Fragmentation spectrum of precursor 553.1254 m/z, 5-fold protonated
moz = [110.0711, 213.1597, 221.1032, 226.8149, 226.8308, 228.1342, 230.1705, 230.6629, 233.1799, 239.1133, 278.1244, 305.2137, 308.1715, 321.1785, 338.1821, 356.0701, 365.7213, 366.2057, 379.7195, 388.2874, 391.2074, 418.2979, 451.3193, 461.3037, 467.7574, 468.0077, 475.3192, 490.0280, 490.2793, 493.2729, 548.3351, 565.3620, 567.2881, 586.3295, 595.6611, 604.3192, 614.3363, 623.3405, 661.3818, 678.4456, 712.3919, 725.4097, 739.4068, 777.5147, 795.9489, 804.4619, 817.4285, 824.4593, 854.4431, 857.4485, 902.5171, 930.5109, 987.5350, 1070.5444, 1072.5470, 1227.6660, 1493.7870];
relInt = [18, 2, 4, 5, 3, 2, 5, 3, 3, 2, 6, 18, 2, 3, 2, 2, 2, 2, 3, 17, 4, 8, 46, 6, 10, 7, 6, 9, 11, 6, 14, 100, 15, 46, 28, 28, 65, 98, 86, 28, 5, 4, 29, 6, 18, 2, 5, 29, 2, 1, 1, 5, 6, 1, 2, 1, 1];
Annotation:
immonium H	110.0711
internal VI	213.1597
internal HT-H2O	221.1032
internal IN	228.1342
internal HT	239.1133
tag ion	305.2137
internal HLG	308.1715
internal HTV	338.1821
b1	418.2979
y1	451.3193
b2	475.3192
b11+++	493.2729
y2-NH3	548.3351
y2	565.3620
internal PTRPD	567.2881
b14+++	595.6611
b9++	614.3363
b4	661.3818
y3	678.4456
b11++	739.4068
y4	777.5147
b12++	795.9489
b13++	824.4593
b9	1227.6660
Likeliest peptide: [+304.2071]-LGADPTRPDIHLGHTVVINK[+304.2071] 60% / [+304.2071]-LGADPTRPDIHIGHTVVLNK[+304.2071] 35%
Mass alone cannot separate the I and L versions.
Precursor neutral mass: 2760.591 Da

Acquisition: Source organism: Bdellovibrio bacteriovorus HD100. Sample conditions: strain: HD100 and K-12 MG1655; material: cell pellet; genotype: wild type; medium: Ca/HEPES buffer. The protease here was trypsin. The measurements were made on Orbitrap Fusion Lumos.